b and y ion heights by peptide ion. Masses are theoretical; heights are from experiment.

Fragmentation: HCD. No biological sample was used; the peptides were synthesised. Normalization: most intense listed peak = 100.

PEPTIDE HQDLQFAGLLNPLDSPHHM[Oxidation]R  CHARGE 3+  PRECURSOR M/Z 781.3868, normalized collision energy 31
175.1190 [17] <y1>
266.1248 [22] <b2>
298.6397 [4] <y4++>
322.1544 [5] <y2>
347.1661 [6] <y5++>
381.1517 [5] <b3>
385.1850 [6] <b6++>
390.6821 [17] <y6++>
420.7036 [18] <b7++>
449.2143 [27] <b8++>
459.2133 [12] <y3>
494.2358 [14] <b4>
505.7563 [13] <b9++>
553.2640 [66] <y9++>
596.2722 [4] <y4>
610.2855 [14] <y10++>
622.2944 [32] <b5>
693.3250 [22] <y5>
751.8802 [5] <y13++>
769.3628 [26] <b6>
780.3570 [31] <y6>
787.3988 [6] <y14++>
840.3999 [20] <b7>
860.9330 [5] <y15++>
895.3839 [29] <y7>
897.4213 [100] <b8>
942.4736 [4] <b17++>
1008.4680 [7] <y8>
1010.5054 [78] <b9>
1105.5208 [55] <y9>
1123.5895 [25] <b10>
1219.5637 [23] <y10>
1237.6324 [31] <b11>

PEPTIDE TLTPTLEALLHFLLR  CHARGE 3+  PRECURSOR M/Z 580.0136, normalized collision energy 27
175.1190 [2] <y1>
215.1390 [42] <b2>
288.2030 [2] <y2>
316.1867 [13] <b3>
343.2108 [2] <y5++>
401.2871 [2] <y3>
413.2395 [2] <b4>
491.8135 [1] <y8++>
548.3555 [8] <y4>
556.3348 [2] <y9++>
612.8768 [13] <y10++>
663.4006 [16] <y11++>
685.4144 [12] <y5>
711.9270 [100] <y12++>
762.4509 [88] <y13++>
798.4985 [8] <y6>
911.5825 [6] <y7>
982.6196 [7] <y8>
1111.6622 [6] <y9>
1224.7463 [2] <y10>
1325.7939 [2] <y11>

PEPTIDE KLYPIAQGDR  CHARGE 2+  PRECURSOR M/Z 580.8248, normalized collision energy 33
175.1190 [21] <y1>
242.1863 [9] <b2>
347.1674 [3] <y3>
378.7036 [19] <y7++>
405.2496 [23] <b3>
460.2352 [20] <y8++>
475.2259 [4] <y4>
546.2631 [13] <y5>
659.3471 [10] <y6>
756.3999 [100] <y7>
919.4632 [43] <y8>
1032.5472 [19] <y9>

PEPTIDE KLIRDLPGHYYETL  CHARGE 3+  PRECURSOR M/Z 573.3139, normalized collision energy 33
132.1019 [63] <y1>
233.1496 [44] <y2>
242.1863 [1] <b2>
256.1894 [1] <b4++>
313.7029 [5] <b5++>
355.2704 [1] <b3>
362.1922 [1] <y3>
370.2449 [4] <b6++>
418.7713 [1] <b7++>
511.3715 [2] <b4>
515.8115 [100] <b9++>
597.3431 [75] <b10++>
626.3984 [9] <b5>
678.8748 [28] <b11++>
738.8777 [1] <y12++>
739.4825 [12] <b6>
743.3961 [40] <b12++>
793.9199 [9] <b13++>
795.4197 [1] <y13++>
836.5353 [1] <b7>
893.5567 [10] <b8>
979.4520 [1] <y8>
1030.6156 [9] <b9>
1193.6790 [1] <b10>